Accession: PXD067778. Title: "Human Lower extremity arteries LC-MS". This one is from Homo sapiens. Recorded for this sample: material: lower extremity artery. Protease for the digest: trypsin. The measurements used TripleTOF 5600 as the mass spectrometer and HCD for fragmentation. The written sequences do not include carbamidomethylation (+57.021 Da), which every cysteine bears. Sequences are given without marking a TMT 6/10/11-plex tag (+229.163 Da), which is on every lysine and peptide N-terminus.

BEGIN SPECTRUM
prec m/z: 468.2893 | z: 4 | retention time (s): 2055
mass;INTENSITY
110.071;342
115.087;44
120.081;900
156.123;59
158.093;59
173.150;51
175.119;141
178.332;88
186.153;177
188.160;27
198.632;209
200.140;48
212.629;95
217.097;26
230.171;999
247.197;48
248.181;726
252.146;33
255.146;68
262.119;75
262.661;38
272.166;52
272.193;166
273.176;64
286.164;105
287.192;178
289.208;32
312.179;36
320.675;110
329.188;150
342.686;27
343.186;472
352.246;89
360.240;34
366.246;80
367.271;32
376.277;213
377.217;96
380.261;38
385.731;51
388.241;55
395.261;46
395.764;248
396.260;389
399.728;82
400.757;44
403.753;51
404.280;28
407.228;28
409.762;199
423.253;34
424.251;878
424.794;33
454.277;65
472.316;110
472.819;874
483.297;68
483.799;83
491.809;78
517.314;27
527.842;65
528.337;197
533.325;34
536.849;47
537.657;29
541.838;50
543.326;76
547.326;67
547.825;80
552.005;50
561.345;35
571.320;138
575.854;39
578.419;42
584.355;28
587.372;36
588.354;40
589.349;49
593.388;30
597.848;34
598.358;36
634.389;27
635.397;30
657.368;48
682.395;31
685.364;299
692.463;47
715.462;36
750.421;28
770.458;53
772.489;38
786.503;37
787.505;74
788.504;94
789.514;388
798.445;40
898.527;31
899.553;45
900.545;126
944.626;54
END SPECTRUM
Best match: GHFNIQPNKK
Match probability: 99%
Calculated mass: 1869.1193 Da | Precursor error: +4.7 ppm | Cleavages seen: 8 of 9 | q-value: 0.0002 | Protein's organism: Homo sapiens
Assignments:
110.071  imm(H)
120.081  imm(F)
212.629  b2(2+)
230.171  cleaved tag
262.119  internal-FN
286.164  b3(2+)
287.192  b1
343.186  b4(2+)
367.271  y2(2+)
376.277  y1
396.260  a2
399.728  b5(2+)
424.251  b2
472.819  y4(2+)
528.337  y5-NH3(2+)
536.849  y5(2+)
543.326  a3
571.320  b3
593.388  y6(2+)
657.368  a4
685.364  b4
770.458  a5
798.445  b5
944.626  y4